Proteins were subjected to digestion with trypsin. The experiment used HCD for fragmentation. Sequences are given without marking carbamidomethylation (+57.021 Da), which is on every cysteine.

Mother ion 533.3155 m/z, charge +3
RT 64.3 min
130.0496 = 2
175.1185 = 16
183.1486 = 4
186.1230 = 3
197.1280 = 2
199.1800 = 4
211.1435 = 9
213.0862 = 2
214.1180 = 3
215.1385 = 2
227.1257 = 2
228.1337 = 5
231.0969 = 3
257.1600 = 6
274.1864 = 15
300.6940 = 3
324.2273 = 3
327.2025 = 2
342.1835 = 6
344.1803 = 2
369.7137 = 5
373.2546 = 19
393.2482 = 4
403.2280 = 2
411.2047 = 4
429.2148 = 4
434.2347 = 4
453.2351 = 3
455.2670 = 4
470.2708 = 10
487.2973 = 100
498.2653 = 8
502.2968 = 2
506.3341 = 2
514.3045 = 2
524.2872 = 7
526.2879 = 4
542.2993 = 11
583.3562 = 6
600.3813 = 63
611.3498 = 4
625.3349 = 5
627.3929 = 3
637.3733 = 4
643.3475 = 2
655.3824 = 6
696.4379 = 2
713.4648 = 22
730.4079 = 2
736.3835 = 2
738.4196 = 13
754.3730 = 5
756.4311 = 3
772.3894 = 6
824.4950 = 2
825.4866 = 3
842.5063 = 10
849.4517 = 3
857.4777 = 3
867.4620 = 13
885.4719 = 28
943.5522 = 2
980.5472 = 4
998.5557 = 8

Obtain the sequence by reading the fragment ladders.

Neutral precursor mass: 1596.925 Da, from m/z 533.3155 at charge 3+.

Take water plus a proton (19.018) as the start and read the y series from the C-terminus:
y1 175.1185: +156.1007 = R
y2 274.1864: +99.0679 = V
y3 373.2546: +99.0682 = V
y4 487.2973: +114.0427 = N
y5 600.3813: +113.0840 = L/I
y6 713.4648: +113.0835 = L/I
y7 842.5063: +129.0415 = E
y8 943.5522: +101.0459 = T
The gap from the last y ion to the whole peptide (MH+) is 654.38, which corresponds to a gap of unknown composition

In the b series, reading runs from the N-terminus and begins at a proton (1.007):
b2 211.1435: +210.1362 = a gap that could be L/I + P
b3 324.2273: +113.0838 = L/I
b4 455.2670: +131.0397 = M
b5 542.2993: +87.0323 = S
b6 655.3824: +113.0831 = L/I
b7 756.4311: +101.0487 = T
b8 885.4719: +129.0408 = E
b9 998.5557: +113.0838 = L/I

Result: {210.1362}LMSLTELLNVVR, incomplete where a mass is shown. Any L could be I.

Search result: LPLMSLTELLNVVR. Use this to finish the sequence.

210.1362 Da is LP, whose residues add up to 210.137.
Whole peptide: calculated 1596.927 Da, measured 1596.925.

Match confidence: 0.99
Identified fragments: y1 = 175.12, y2 = 274.19, y3 = 373.25, y4 = 487.30, y5 = 600.38, y5^2 = 300.69, y6 = 713.46, y7 = 842.51, y8 = 943.55, b2 = 211.14, b3 = 324.23, b4 = 455.27, b5 = 542.30, b6 = 655.38, b7 = 756.43, b8 = 885.47, b9 = 998.56, y2-NH3 = 257.16, y4-NH3 = 470.27, y5-NH3 = 583.36, y6-NH3 = 696.44, y7-H2O = 824.50, y7-NH3 = 825.49, b5-H2O = 524.29, b6-H2O = 637.37, b7-H2O = 738.42, b8-H2O = 867.46, b9-H2O = 980.55, a2 = 183.15, a5 = 514.30, a8 = 857.48, int NV-CO = 186.12, int LT-H2O = 197.13, int TE-H2O = 213.09, int NV = 214.12, int LT = 215.14, int LN = 228.13, int TE = 231.10, int LNV = 327.20, int PLM = 342.18, int LTE = 344.18, int PLMS = 429.21, int PLMSLT = 643.35